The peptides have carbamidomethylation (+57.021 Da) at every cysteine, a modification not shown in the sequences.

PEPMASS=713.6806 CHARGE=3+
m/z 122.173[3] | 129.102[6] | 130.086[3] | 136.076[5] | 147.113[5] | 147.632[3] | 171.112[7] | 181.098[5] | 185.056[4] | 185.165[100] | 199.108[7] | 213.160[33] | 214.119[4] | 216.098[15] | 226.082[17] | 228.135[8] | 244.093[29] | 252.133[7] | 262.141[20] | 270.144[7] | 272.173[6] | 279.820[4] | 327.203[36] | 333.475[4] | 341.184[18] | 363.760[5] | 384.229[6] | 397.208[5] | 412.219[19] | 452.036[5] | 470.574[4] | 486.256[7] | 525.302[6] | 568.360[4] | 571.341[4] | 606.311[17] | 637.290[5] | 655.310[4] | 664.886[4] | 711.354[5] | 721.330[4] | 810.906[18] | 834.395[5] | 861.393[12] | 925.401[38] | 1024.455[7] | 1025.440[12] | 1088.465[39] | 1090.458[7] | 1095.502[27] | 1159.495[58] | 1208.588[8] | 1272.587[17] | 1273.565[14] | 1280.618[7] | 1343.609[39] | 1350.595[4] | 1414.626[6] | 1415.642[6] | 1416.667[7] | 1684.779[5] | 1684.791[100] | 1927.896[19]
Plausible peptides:
* VINEPTAAALAYGM[+15.9949]DKTDDK, probability 0.99
PTMs: oxidation on M14; Elemental formula: C91H147N23O34S; Neutral mass: 2138.020 Da; Order not fixed by the main ion series: V1-I2, E4-A7, G13-M14, K16-D18
Peaks accounted for:
y1-H2O 129.102
y1-NH3 130.086
immonium Y 136.076
y1 147.113
int PT-CO 171.112
int PT-H2O 181.098
a2 185.165
int PT 199.108
b2 213.160
int AAA 214.119
int NE-CO 216.098
int NE-H2O 226.082
int IN 228.135
int NE 244.093
int PTA-H2O 252.133
y2 262.141
int PTA 270.144
b3 327.203
int PTAA 341.184
int PTAAA 412.219
int PTAAAL 525.302
y5 606.311
y6 721.330
y8-CH4SO 861.393
y8 925.401
y9-CH4SO 1024.455
y9 1088.465
y10-CH4SO 1095.502
y10 1159.495
y11-CH4SO 1208.588
y11 1272.587
y12 1343.609
y13 1414.626
y13 iso1 1415.642

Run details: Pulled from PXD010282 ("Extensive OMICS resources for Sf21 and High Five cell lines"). Species listed for the study: Spodoptera frugiperda and Trichoplusia ni. Sample conditions: strain: High Five; material: cells; extract: tryptic peptides, high pH reversed-phase prefractionated; method: MaxQuant Andromeda peak list, HCD FTMS. The proteins were cleaved with trypsin. Fragment peaks have been charge-reduced to 1+ wherever their charge could be determined.